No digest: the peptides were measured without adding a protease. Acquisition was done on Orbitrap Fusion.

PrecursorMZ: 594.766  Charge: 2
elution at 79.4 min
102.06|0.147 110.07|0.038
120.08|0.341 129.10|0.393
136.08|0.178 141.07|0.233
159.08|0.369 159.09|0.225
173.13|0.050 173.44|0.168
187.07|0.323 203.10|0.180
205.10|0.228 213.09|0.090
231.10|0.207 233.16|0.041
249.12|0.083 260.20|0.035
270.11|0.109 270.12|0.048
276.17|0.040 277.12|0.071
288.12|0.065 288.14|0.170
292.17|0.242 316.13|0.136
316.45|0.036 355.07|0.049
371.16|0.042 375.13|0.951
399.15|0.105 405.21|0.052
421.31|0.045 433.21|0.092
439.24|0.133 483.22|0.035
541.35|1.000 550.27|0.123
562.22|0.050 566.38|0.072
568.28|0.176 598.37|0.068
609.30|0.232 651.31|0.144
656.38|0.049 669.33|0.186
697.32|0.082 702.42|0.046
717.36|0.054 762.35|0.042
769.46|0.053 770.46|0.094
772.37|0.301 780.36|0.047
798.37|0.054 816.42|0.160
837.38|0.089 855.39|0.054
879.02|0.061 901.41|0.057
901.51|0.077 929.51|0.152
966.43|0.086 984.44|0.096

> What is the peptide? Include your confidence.
GETEYKFEW
Estimated probability: 99%

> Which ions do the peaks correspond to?
y1 205.10 | y4 609.30 | y5 772.37 | y6 901.41 | b2 187.07 | b3 288.12 | b7 855.39 | b8 984.44 | y2-H2O 316.13 | b3-H2O 270.11 | b4-H2O 399.15 | b5-H2O 562.22 | b7-H2O 837.38 | a2 159.08 | internal KFE 405.21 | internal YKF 439.24 | internal EYKF 568.28 | imm(E) 102.06 | imm(F) 120.08 | imm(Y) 136.08 | imm(W) 159.09

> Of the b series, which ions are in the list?
b2, b3, b7 and b8.

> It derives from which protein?
Corepressor interacting with RBPJ 1 (CIR1, Q86X95), residues 90 to 98.